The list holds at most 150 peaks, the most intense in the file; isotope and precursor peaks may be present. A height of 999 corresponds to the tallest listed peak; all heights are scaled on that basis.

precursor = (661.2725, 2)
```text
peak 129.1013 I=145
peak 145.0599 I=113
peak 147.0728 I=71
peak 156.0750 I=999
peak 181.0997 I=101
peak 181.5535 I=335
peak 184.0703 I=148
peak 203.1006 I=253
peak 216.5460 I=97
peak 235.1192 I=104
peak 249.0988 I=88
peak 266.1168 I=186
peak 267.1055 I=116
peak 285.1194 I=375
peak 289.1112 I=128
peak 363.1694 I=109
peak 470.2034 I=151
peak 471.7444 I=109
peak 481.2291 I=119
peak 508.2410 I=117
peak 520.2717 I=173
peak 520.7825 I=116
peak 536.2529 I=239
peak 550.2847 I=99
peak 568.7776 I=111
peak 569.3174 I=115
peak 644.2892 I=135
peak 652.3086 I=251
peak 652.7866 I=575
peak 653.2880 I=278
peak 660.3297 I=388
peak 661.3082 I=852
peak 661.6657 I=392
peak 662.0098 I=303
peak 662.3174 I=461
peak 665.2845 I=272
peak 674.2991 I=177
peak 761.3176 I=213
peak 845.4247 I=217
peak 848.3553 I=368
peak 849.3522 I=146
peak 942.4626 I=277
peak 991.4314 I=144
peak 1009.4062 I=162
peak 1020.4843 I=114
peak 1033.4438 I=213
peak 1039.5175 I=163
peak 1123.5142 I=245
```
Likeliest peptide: GSGSGQSSGFGQHE
Conf.: 0.99
Mods: none
Calculated mass: 1320.5331 Da
Backbone bonds with an ion: 7 of 13
Organism: Homo sapiens
Fragment annotation:
145.0599  b2
184.0703  b3-H2O
267.1055  y2-H2O
285.1194  y2
289.1112  b4
470.2034  y4
674.2991  y6
761.3176  y7
848.3553  y8
849.3522  y8 iso1
1033.4438  y10

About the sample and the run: Sample from Homo sapiens. Experimental condition: material: tear fluid; extract: endogenous peptides (10 kDa filtrate). Protease: none. Fragmentation was carried out by HCD, with Orbitrap Eclipse as the instrument.